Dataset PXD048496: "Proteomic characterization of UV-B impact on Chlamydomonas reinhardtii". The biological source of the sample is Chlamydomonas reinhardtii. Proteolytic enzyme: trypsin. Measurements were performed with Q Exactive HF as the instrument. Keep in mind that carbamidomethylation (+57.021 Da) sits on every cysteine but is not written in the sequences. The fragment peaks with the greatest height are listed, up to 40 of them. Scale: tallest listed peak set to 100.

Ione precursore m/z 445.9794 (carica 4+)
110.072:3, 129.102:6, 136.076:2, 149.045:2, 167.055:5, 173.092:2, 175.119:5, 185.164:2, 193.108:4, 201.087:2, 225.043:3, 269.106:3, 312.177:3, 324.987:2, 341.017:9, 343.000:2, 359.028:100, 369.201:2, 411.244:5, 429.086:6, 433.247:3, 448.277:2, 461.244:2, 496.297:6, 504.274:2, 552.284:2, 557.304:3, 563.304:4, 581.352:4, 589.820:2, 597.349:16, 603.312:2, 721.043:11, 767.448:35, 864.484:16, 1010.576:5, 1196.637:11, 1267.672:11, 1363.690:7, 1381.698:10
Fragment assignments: 175.119 = y1 +R | 312.177 = y2 +H | 496.297 = y4 +AL | 597.349 = y5 +T | 767.448 = y7 +GL | 448.277 = y8^2+ +K | 1010.576 = y9 +D | 563.304 = y10^2+ +D | 1196.637 = y11 +A | 1267.672 = y12 +A | 461.244 = y13^3+ +N | 589.820 = y11-H2O^2+ | 110.072 = imm H
Ranked matches:
  AGAEANAADDKGLTALHR (0.99)
Modified residues: none | Calculated monoisotopic mass: 1779.8864 Da | Backbone bonds with an ion: 11 of 17 | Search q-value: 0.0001 | From protein: Uncharacterized protein (CHLRE_17g735350v5, A0A2K3CRC2) | Location: 205-222 | Protein's organism: Chlamydomonas reinhardtii | Order taken from the database: A1-A5, G12-L13, A15-L16